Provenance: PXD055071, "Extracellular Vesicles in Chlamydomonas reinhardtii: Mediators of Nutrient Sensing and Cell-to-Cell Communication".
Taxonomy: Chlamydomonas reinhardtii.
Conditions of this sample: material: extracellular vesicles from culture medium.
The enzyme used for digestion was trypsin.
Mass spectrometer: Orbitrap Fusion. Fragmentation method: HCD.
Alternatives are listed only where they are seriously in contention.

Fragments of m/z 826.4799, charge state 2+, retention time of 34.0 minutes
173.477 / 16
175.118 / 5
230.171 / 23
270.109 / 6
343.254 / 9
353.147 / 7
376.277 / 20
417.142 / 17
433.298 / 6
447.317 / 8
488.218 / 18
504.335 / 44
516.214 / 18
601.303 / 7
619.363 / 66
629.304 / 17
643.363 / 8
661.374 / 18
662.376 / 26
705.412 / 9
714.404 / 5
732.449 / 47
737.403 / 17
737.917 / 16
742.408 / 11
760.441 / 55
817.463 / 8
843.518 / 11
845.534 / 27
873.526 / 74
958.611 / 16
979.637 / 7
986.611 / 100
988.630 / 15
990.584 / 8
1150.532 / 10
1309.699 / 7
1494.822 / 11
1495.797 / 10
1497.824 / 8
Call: [TMT6plex]-LFGDFPAIEGK[TMT6plex]
Match probability: 90%
Also possible: none
Mods: a TMT 6/10/11-plex tag on the N-terminus and a TMT 6/10/11-plex tag on K11; Monoisotopic mass: 1650.9387 Da; Precursor error: +4.0 ppm; Share of listed intensity explained: 15%; Protein match: F-ATPase gamma subunit (CHLRE_15g635850v5, A0A2K3CWG2); Location: 95-105; Neutral mass: 1650.945 Da; Residues whose order the peaks leave open: F2-D4, P6-E9
Fragment matches: y1 at 376.277 | y2 at 433.298 | y6 at 843.518 | y7 at 990.584 | y10 at 1309.699 | b1 at 343.254 | b4 at 662.376 | parent-H2O²⁺ at 817.463 | whole tag at 230.171